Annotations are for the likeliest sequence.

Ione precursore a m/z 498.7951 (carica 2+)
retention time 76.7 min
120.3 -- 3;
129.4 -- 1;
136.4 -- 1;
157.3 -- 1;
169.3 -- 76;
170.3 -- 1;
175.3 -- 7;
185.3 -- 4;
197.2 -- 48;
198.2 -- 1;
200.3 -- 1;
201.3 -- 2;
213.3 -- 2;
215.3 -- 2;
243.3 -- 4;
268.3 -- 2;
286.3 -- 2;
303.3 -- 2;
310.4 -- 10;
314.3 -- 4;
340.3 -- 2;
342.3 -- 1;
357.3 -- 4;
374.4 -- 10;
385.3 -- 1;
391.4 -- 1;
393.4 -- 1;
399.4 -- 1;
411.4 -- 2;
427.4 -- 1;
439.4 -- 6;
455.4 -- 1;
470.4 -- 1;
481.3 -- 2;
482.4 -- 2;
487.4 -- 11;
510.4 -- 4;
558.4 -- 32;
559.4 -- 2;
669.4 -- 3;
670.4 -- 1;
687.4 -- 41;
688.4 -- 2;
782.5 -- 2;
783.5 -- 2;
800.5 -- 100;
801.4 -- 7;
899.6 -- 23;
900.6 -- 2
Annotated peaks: y1 at 175.3, y2 at 303.3, y3 at 374.4, y4 at 487.4, y5 at 558.4, y6 at 687.4, y7 at 800.5, y8 at 899.6, b2 at 197.2, b3 at 310.4, b4 at 439.4, b5 at 510.4, y2-NH3 at 286.3, y3-NH3 at 357.3, y6-H2O at 669.4, a2 at 169.3, a4 at 411.4, a5 at 482.4, y5 isotope at 559.4, y6-H2O isotope at 670.4, y6 isotope at 688.4, y7 isotope at 801.4, y8 isotope at 900.6
Call: PVLEAIAQR
How sure: 99%
PTMs: none
Molecular formula: C44H77N13O13
Monoisotopic mass: 995.5764 Da
Precursor error: -0.7 ppm
Intensity explained: 89%
Cleavages seen: 8 of 8
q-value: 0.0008
Precursor neutral mass: 995.576 Da
Specificity: one end was not made by the enzyme
Stretches of unproven order: none

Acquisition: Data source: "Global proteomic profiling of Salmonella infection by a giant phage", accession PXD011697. Recorded for this sample: organism: Salmonella enterica serovar Typhimurium; material: cells; medium: M9CA medium with glucose. Digestion enzyme: trypsin. The peptides were measured on Orbitrap Fusion Lumos. Fragment tolerance: 0.5 m/z.